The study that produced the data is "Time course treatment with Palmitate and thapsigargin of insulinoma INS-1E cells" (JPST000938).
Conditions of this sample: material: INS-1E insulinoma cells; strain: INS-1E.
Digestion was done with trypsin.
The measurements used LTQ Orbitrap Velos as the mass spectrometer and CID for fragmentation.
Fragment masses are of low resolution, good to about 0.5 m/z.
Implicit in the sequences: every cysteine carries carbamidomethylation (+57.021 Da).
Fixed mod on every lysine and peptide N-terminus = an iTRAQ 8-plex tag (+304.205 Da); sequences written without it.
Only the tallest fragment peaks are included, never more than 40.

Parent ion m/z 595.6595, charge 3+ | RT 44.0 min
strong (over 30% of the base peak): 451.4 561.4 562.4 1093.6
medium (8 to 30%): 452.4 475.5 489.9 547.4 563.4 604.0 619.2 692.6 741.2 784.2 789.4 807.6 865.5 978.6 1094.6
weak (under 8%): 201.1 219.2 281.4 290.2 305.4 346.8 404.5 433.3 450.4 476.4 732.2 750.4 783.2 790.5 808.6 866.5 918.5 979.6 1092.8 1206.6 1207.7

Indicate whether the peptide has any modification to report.
None.

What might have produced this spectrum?
1) GLDCDIDIQK, near certain, 99%

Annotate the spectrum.
290.2 y2++, 346.8 y3++, 404.5 y4++, 451.4 y1+, 452.4 y1+ isotope, 475.5 b2+, 476.4 b2+ isotope, 489.9 b6++, 547.4 b7++, 561.4 y2-H2O+, 562.4 a3+, 604.0 b8++, 692.6 y3+, 750.4 b4+, 807.6 y4+, 808.6 y4+ isotope, 865.5 b5+, 866.5 b5+ isotope, 978.6 b6+, 979.6 b6+ isotope, 1093.6 b7+, 1094.6 b7+ isotope, 1206.6 b8+, 1207.7 b8+ isotope

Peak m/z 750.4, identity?
Ion b4+ is the peak at m/z 750.4: the first 4 residues (GLDC), charge 1+.

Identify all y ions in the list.
y1, y2, y3 and y4.